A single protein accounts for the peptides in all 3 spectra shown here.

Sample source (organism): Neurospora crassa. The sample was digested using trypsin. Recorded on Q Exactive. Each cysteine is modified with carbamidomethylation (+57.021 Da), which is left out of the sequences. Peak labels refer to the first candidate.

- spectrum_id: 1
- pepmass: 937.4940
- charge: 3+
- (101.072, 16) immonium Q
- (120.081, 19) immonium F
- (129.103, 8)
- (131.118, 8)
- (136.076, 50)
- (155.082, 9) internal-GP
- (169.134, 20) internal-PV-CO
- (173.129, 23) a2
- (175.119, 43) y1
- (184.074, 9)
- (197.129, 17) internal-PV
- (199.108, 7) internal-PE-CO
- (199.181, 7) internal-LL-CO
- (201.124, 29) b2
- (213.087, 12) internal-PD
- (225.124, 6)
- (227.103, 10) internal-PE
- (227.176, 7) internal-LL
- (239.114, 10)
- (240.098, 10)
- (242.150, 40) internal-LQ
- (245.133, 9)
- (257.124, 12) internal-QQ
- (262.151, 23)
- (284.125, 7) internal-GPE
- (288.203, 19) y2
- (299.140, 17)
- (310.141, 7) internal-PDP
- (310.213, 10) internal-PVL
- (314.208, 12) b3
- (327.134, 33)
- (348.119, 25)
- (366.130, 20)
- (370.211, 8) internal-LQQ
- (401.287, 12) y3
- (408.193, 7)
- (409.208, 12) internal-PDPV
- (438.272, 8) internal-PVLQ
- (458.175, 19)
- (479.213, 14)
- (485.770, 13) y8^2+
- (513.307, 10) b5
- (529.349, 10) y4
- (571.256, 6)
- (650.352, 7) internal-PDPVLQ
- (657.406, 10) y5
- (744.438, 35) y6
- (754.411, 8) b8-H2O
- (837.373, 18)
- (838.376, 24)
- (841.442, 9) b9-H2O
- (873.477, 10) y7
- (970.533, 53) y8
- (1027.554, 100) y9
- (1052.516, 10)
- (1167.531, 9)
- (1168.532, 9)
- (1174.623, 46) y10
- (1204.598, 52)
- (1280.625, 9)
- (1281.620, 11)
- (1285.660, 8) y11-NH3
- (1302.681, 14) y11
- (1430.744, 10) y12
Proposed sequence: SLLQATGTSPDPVLQQFGPESQQLIR (prob. 0.99)

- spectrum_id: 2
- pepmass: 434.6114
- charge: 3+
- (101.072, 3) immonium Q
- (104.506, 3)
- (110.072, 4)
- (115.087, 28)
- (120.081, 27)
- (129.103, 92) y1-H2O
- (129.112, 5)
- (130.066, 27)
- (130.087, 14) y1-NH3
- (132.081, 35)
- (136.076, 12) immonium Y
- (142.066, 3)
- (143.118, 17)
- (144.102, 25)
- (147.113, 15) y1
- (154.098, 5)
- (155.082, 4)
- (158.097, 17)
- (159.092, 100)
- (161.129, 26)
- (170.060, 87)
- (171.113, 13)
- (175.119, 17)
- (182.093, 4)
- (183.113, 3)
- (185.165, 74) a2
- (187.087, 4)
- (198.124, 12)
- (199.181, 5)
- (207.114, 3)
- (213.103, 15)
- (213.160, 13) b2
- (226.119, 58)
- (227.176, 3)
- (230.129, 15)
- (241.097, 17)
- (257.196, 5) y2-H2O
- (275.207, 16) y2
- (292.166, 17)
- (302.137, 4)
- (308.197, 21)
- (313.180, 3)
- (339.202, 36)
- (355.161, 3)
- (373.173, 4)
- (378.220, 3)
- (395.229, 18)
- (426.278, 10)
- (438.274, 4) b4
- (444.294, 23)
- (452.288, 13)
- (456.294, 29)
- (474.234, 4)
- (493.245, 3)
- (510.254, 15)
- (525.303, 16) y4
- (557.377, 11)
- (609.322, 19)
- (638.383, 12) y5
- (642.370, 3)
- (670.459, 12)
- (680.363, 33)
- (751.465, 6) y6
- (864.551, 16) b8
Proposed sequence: LVPQLLISYKK (prob. 0.99)

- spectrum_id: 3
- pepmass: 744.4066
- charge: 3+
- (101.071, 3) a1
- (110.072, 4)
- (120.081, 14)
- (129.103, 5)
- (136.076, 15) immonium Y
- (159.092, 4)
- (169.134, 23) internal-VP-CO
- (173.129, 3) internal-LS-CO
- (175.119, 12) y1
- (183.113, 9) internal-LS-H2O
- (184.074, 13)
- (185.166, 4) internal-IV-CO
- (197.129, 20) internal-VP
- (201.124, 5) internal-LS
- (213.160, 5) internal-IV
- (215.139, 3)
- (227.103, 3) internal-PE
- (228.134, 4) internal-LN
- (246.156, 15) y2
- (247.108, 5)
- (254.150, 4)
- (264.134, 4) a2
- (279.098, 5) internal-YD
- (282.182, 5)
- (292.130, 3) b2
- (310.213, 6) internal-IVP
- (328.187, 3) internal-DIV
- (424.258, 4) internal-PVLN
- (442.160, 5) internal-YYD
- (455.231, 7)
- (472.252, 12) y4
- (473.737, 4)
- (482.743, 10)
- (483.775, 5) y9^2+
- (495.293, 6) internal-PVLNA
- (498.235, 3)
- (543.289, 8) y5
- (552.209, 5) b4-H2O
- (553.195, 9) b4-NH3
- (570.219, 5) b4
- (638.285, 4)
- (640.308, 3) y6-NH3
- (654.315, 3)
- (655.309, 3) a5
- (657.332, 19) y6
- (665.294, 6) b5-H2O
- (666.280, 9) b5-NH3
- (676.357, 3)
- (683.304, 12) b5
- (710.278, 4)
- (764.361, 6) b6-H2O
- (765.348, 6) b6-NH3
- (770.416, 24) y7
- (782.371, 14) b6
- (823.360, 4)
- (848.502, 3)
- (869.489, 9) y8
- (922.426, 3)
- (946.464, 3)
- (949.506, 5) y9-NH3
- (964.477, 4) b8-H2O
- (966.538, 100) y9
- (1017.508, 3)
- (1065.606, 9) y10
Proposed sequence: QYYDIVLSAIVPVLNAPEAR (prob. 0.99)

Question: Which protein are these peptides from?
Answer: Importin subunit beta-3 (NCU02357, Q7S4W9).

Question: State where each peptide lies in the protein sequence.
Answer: QYYDIVLSAIVPVLNAPEAR (450-469), LVPQLLISYKK (729-739), SLLQATGTSPDPVLQQFGPESQQLIR (1066-1091).

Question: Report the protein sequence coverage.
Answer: The covered part amounts to 57 of 1096 residues (5%).